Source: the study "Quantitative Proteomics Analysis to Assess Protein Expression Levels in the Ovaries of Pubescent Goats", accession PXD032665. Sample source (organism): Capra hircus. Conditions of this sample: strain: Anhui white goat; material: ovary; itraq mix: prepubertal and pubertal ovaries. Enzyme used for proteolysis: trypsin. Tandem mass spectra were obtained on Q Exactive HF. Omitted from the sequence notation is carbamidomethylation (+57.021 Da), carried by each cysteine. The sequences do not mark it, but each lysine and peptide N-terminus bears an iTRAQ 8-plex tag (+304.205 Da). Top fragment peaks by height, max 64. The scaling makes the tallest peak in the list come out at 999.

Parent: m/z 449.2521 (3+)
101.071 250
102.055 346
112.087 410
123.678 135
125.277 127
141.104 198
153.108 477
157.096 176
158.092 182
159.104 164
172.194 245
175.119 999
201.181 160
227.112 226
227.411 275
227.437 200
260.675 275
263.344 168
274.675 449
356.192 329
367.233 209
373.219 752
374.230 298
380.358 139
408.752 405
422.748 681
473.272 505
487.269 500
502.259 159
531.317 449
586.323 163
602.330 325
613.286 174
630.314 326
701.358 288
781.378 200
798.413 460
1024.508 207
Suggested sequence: SRPAQEPTR
ID confidence: 0.99
Modified residues: only the fixed ones | Elemental formula: C49[13C]7H96N19[15N]O18 | Calculated mass: 1344.7417 Da | Error: -5.3 ppm | Measured neutral mass: 1344.734 Da
Assigned peaks: y1 = 175.119 | y3 = 373.219 | y4 = 502.259 | y5 = 630.314 | y6 = 701.358 | y7 = 798.413 | b2++ = 274.675 | b5++ = 422.748 | b6++ = 487.269 | b8++ = 586.323 | y1-NH3 = 158.092 | y3-NH3 = 356.192 | y5-NH3 = 613.286 | y7-NH3 = 781.378 | b2-NH3 = 531.317 | immonium Q = 101.071 | immonium E = 102.055 | immonium R-NH3 = 112.087